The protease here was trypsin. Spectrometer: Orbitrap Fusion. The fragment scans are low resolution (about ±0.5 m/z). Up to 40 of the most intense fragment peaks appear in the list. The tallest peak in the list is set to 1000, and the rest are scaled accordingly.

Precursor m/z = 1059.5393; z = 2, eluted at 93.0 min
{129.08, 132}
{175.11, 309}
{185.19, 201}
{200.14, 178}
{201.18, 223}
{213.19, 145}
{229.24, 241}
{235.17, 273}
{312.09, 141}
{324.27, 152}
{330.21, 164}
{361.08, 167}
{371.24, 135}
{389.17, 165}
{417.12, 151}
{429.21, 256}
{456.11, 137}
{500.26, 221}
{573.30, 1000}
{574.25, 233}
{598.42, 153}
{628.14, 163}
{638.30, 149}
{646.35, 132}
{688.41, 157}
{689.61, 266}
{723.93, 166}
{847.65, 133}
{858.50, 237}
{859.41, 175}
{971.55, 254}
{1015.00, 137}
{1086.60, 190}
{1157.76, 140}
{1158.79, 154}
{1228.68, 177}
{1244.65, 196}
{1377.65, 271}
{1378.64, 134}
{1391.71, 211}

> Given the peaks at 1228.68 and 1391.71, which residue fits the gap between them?
The gap is 163.03, which matches tyrosine (Y), residue mass 163.06.

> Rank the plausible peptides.
VEEAAQVYAADLGLDPTLSR
Chance of being right: 99%

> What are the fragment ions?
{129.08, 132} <?>
{175.11, 309} <y1>
{185.19, 201} <?>
{200.14, 178} <?>
{201.18, 223} <a2>
{213.19, 145} <?>
{229.24, 241} <b2>
{235.17, 273} <?>
{312.09, 141} <?>
{324.27, 152} <?>
{330.21, 164} <a3>
{361.08, 167} <?>
{371.24, 135} <?>
{389.17, 165} <?>
{417.12, 151} <?>
{429.21, 256} <b4>
{456.11, 137} <?>
{500.26, 221} <b5>
{573.30, 1000} <y5>
{574.25, 233} <y5 isotope>
{598.42, 153} <?>
{628.14, 163} <?>
{638.30, 149} <?>
{646.35, 132} <?>
{688.41, 157} <y6>
{689.61, 266} <?>
{723.93, 166} <?>
{847.65, 133} <?>
{858.50, 237} <y8>
{859.41, 175} <?>
{971.55, 254} <y9>
{1015.00, 137} <?>
{1086.60, 190} <y10>
{1157.76, 140} <y11>
{1158.79, 154} <?>
{1228.68, 177} <y12>
{1244.65, 196} <?>
{1377.65, 271} <?>
{1378.64, 134} <?>
{1391.71, 211} <y13>

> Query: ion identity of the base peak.
Peak m/z 573.30 -> y5: the last 5 residues (PTLSR), charge 1+.

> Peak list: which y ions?
y1, y5, y6, y8, y9, y10, y11, y12 and y13.

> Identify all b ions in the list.
b2, b4 and b5.